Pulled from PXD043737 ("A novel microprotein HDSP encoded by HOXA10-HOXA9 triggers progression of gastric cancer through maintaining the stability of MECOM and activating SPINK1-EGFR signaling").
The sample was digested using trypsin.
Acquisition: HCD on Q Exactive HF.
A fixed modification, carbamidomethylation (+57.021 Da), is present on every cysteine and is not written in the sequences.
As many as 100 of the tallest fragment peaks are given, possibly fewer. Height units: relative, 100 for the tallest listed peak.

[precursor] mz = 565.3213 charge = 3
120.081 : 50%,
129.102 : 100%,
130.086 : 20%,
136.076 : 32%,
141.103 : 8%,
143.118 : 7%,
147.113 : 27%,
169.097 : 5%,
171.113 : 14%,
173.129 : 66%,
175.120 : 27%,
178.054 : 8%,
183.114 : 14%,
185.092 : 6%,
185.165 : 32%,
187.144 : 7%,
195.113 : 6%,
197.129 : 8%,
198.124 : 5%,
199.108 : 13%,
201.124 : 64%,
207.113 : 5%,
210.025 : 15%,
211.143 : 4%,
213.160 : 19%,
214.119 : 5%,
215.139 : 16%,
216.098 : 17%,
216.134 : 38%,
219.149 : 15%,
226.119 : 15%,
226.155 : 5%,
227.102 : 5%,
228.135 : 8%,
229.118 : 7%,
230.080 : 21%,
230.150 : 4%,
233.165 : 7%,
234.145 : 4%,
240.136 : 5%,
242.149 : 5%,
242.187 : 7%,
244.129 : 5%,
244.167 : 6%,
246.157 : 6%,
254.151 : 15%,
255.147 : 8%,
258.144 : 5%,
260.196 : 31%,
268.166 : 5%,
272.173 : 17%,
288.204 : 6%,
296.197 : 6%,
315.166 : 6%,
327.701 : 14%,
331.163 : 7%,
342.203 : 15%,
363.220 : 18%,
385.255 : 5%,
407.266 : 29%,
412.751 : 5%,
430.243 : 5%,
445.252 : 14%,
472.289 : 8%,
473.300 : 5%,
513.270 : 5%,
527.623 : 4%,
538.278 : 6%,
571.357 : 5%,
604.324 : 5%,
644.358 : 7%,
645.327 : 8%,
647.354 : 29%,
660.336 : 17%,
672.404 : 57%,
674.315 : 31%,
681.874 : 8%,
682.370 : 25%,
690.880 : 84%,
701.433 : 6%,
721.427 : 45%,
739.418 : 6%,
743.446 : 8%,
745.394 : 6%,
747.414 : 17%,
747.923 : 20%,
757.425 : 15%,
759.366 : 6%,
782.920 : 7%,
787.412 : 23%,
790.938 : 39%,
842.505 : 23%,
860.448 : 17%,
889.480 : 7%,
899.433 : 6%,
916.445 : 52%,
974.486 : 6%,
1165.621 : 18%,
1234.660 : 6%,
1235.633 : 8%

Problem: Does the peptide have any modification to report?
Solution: No.

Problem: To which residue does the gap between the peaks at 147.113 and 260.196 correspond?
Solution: The spacing comes out at 113.083. That corresponds to leucine or isoleucine (L/I), residue mass 113.084.

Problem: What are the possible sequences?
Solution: LSISKDNSKSQVFLK
Assignment confidence: near certain, 99%
Other possibilities: none in contention

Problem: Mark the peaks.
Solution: 147.113: y1, 260.196: y2, 407.266: y3, 721.427: y6, 1165.621: y10, 647.354: y11^2, 690.880: y12^2, 747.414: y13^2, 790.938: y14^2, 527.623: y14^3, 201.124: b2, 644.358: b6, 129.102: y1-18, 130.086: y1-17, 242.187: y2-18, 681.874: y12-18^2, 682.370: y12-17^2, 183.114: b2-18, 296.197: b3-18, 173.129: a2, 315.166: int(SQV), 331.163: int(SKD), 120.081: F immonium, 747.923: y13^2 M+1